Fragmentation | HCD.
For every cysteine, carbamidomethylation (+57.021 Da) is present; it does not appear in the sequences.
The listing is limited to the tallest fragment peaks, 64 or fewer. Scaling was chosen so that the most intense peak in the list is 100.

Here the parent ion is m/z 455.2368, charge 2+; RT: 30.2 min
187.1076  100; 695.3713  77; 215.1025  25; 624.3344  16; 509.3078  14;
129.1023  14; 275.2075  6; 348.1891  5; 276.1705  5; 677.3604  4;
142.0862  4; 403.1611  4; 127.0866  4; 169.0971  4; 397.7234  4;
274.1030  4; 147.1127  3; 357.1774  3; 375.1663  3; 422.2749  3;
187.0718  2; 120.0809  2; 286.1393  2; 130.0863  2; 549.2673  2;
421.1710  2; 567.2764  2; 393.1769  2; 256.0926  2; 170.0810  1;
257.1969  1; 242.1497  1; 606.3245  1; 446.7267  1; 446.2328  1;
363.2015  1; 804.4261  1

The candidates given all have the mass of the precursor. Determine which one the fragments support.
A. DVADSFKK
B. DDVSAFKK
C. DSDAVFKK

Pick A, DVADSFKK. Number of matched b and y ions: 10 for A, 4 for B and 4 for C.

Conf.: confident
Peak identities:
mz,ion
120.08,imm F
129.10,y1-H2O
130.09,y1-NH3
147.11,y1
187.07,AD internal
187.11,a2
215.10,b2
256.09,ADS-H2O internal
257.20,y2-H2O
274.10,ADS internal
275.21,y2
276.17,FK internal
286.14,b3
348.19,y6^2+
363.20,SFK internal
397.72,y7^2+
421.17,ADSF internal
422.27,y3
446.23,precursor-H2O^2+
446.73,precursor-NH3^2+
509.31,y4
606.32,y5-H2O
624.33,y5
677.36,y6-H2O
695.37,y6